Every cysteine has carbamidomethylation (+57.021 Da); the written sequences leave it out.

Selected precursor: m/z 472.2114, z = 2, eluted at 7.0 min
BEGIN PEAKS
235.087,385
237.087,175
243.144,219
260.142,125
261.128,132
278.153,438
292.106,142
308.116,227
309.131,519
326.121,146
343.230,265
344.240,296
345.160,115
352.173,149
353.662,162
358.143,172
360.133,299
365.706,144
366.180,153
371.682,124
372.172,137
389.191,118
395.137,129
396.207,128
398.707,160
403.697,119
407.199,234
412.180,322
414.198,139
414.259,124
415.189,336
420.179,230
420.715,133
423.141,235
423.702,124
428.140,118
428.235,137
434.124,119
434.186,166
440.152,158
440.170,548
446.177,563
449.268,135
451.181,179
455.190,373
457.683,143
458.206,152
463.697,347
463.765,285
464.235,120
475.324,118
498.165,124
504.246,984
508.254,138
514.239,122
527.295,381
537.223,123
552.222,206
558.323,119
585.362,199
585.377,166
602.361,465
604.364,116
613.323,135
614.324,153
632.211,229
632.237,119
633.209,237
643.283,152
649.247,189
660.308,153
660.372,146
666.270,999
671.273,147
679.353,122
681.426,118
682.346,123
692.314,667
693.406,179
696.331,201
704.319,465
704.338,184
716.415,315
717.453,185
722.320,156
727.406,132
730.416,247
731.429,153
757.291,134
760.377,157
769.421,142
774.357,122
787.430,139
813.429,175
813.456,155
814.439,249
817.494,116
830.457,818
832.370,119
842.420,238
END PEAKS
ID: NHGMPEMK
Reliability: 98%
Next best: none in contention
Chemical formula: C38H62N12O12S2
Calculated mass: 942.4052 Da
Matched intensity: 30%
Bonds covered: 6 of 7
Protein: Acetyl-coenzyme A synthetase (EDS130_LOCUS7345, A0A813W260)
Measured neutral mass: 942.408 Da
Residues the ladder does not order: M7-K8
Marked peaks: 235.087 is b2-NH3, 260.142 is y2-H2O, 261.128 is y2-NH3, 278.153 is y2, 292.106 is b3-NH3, 309.131 is b3, 358.143 is int MPE, 389.191 is y3-H2O, 407.199 is y3, 415.189 is y7(2+), 423.141 is b4-NH3, 440.170 is b4, 463.697 is precursor-NH3(2+), 504.246 is y4, 537.223 is b5, 649.247 is b6-NH3, 666.270 is b6, 692.314 is y6

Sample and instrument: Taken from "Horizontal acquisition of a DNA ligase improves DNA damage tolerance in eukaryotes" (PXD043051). Organism: Adineta vaga. The sample: material: whole animal soluble protein extract. Proteolysis was carried out with trypsin. Instrument used: timsTOF Pro.